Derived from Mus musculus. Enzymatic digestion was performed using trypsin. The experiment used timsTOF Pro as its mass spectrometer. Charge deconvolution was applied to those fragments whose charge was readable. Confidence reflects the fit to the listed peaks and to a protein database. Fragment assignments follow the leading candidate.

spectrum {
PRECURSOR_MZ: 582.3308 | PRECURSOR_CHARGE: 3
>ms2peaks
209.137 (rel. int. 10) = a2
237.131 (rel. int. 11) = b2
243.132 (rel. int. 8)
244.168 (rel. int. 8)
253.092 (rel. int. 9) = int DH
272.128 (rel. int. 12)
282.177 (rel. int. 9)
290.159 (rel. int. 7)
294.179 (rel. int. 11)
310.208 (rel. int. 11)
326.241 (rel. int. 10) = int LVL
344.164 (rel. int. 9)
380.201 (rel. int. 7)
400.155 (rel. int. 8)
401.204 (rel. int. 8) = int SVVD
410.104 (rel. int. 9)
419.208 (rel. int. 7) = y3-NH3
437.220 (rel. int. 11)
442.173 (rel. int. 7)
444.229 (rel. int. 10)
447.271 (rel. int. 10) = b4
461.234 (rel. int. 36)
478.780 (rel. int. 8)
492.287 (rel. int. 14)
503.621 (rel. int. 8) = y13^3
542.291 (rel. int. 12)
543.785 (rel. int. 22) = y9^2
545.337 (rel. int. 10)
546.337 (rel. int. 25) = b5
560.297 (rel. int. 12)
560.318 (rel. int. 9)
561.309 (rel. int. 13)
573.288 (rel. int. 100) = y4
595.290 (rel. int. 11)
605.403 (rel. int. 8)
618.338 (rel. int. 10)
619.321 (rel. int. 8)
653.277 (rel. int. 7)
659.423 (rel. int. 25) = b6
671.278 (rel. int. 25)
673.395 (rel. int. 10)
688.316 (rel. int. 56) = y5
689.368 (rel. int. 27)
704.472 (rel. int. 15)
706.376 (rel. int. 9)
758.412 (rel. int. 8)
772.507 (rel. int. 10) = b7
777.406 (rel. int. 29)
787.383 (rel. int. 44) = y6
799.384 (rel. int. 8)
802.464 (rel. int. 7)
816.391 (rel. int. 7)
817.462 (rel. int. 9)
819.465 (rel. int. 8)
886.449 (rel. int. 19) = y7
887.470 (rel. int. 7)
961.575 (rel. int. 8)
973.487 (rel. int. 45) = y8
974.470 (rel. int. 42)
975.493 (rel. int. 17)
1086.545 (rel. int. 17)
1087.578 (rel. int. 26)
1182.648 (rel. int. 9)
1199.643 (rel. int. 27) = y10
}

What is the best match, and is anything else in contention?
VHPLVLLSVVDHFNR [99%]